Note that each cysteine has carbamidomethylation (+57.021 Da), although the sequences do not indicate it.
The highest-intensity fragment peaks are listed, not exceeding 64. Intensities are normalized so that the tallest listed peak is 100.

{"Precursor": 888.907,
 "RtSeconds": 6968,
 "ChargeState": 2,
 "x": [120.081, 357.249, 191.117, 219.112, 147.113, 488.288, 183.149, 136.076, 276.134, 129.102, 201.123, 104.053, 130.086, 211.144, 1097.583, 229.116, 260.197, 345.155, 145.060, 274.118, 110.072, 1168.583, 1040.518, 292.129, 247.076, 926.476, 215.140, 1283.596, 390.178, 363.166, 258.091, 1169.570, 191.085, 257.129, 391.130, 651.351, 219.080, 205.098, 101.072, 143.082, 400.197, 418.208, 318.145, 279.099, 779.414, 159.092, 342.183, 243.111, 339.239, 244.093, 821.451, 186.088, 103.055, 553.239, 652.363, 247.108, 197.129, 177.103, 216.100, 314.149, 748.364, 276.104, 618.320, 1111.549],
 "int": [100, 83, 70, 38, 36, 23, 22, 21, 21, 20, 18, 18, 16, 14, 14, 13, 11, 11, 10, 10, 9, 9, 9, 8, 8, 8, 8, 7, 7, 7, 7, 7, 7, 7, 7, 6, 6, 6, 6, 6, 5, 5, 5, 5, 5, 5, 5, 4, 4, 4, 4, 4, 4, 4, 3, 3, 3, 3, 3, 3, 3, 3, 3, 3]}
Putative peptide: AFGSMDGANFQYMPLK - 99%
Neutral mass: 1775.799 Da
Marked peaks:
mz,ion
101.072,Imm-Q
104.053,Imm-M
120.081,Imm-F
129.102,y1-H2O
130.086,y1-NH3
136.076,Imm-Y
145.060,internal GS
147.113,y1
177.103,internal FG-CO
183.149,internal PL-CO
186.088,internal AN
191.085,internal SM-CO
191.117,a2
205.098,internal FG
211.144,internal PL
219.080,internal SM
219.112,b2
244.093,internal DGA
247.076,internal MD
260.197,y2
276.134,b3
292.129,internal QY
339.239,y3-H2O
342.183,internal MPL
345.155,b4-H2O
357.249,y3
363.166,b4
390.178,internal NFQ
391.130,internal GSMD
488.288,y4
553.239,internal NFQY
651.351,y5
779.414,y6
926.476,y7
1040.518,y8
1111.549,y9
1168.583,y10
1283.596,y11

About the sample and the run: The proteins were cleaved with trypsin. Note that the data were acquired on Q Exactive with HCD fragmentation.